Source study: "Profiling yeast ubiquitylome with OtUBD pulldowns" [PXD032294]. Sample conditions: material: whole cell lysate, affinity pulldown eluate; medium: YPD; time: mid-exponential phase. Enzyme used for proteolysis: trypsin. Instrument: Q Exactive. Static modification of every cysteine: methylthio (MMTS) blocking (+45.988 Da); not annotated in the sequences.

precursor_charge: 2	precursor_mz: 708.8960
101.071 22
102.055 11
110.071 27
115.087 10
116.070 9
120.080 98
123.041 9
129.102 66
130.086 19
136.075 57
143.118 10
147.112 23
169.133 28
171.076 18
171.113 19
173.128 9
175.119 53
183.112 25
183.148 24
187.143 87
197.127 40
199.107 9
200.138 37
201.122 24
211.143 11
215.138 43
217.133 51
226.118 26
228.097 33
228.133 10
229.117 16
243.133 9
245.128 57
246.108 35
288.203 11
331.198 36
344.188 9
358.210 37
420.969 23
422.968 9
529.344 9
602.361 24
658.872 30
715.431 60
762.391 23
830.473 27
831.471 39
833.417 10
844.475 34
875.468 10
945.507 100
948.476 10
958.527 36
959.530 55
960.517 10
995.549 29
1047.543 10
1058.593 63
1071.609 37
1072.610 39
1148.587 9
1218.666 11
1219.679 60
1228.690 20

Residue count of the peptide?
Number of residues: 12.

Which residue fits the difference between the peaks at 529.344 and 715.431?
Subtraction gives 186.087, which matches the residue mass of tryptophan (W) (186.079).

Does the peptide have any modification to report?
None to report.

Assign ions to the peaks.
{"y1": 175.119, "y2": 288.203, "y4": 529.344, "y5": 715.431, "y6": 844.475, "y7": 945.507, "y8": 1058.593, "y10": 1228.690, "b3": 246.108, "b2-H2O": 171.076, "b3-H2O": 228.097, "immonium Q": 101.071, "immonium E": 102.055}

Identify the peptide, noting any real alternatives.
STGLLTEWLQIR
Confidence: confident, 99%
Probably mixed in: VPFLQDISQLVR, 2+, precursor 707.91. Ions: b2 197.127, y5 602.361, y7 830.473, y8 958.527, y9 1071.609